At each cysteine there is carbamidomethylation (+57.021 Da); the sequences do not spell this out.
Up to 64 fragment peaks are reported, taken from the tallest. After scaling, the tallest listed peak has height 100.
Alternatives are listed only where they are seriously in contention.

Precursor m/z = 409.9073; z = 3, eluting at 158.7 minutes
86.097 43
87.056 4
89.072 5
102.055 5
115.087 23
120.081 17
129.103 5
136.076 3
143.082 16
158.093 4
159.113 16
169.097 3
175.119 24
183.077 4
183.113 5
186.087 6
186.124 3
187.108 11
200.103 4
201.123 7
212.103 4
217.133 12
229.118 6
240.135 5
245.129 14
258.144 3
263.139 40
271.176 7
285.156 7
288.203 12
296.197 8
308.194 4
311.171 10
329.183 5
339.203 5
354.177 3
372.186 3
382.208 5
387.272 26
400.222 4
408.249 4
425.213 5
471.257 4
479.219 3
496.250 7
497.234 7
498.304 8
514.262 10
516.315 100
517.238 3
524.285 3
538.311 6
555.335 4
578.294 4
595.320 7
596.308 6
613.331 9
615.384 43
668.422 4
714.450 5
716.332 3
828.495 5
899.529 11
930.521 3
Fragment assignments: y1 +R 175.119, y2 +L 288.203, y3 +V 387.272, y4 +E 516.315, y5 +V 615.384, y5²⁺ 308.194, y6 +V 714.450, y7 +N 828.495, y8 +A 899.529, b2 +AA 143.082, b4 +SV 329.183, b5 +A 400.222, b6 +N 514.262, b7 +V 613.331, y1-NH3 158.093, y2-NH3 271.176, y4-H2O 498.304, b3-H2O 212.103, b4-H2O 311.171, b5-H2O 382.208, b6-H2O 496.250, b6-NH3 497.234, b7-H2O 595.320, b7-NH3 596.308, a2 115.087, internal-SV-CO 159.113, internal-SV-H2O 169.097, internal-AN 186.087, internal-SV 187.108, internal-VE-CO 201.123, internal-VE 229.118, internal-ASV-H2O 240.135, internal-ASV 258.144, internal-VAN 285.156, internal-SVAN 372.186, Imm-L/I 86.097, Imm-N 87.056, Imm-E 102.055
Candidate peptides: {"AASVANVVEVLR": "99%"}
Calculated monoisotopic mass: 1226.6983 Da; Mass error: +1.5 ppm; Explained intensity: 73%; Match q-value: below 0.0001

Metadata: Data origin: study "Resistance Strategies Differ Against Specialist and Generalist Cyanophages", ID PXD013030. Sample conditions: organism: Synechococcus; treatment: cyanophage infection. Enzyme: trypsin. For these measurements the instrument was Q Exactive and fragmentation was done by HCD.